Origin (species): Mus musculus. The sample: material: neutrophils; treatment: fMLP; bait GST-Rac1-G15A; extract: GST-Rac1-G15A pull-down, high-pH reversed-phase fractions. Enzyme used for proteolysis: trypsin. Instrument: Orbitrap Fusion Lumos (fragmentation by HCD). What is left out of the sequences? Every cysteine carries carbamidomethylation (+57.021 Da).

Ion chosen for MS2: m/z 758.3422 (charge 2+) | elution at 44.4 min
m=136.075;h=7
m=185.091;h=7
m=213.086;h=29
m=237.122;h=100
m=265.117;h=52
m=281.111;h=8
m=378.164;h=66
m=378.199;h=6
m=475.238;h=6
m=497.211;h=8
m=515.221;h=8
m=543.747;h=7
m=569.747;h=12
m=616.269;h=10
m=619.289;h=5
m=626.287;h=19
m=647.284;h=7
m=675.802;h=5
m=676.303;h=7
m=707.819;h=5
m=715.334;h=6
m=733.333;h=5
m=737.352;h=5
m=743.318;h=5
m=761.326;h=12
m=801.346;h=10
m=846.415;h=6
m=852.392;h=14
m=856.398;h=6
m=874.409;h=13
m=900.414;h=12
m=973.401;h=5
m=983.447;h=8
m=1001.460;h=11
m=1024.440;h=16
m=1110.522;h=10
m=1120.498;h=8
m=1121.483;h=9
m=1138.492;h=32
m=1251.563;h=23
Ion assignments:
281.111 y2+ +DF
378.164 y3+ +P
515.221 y4+ +H
616.269 y5+ +T
715.334 y6+ +V
852.392 y7+ +H
1024.440 y9+ +GD
1138.492 y10+ +N
569.747 y10++
1251.563 y11+ +L
626.287 y11++
707.819 y12++ +Y
265.117 b2+ +TY
378.199 b3+ +L
801.346 b7+
900.414 b8+ +V
1001.460 b9+ +T
675.802 b12++ +HPD
497.211 y4-H2O+
983.447 b9-H2O+
1121.483 b10-NH3+
237.122 a2+
185.091 int(PD-CO)
213.086 int(PD)
475.238 int(HVTH)
136.075 immonium Y
676.303 b12++ iso1
Peptide: TYLNGDHVTHPDF
Estimated confidence: firm
Modifications: none
Precursor mass error: -6.0 ppm
Intensity explained: 84%
Source protein: Glutathione S-transferase class-mu 26 kDa isozyme (P08515)
Position in protein: 141-153
Organism: Schistosoma japonicum
Neutral mass: 1514.670 Da
Specificity: one end was not made by the enzyme
Residues whose order the peaks leave open: G5-D6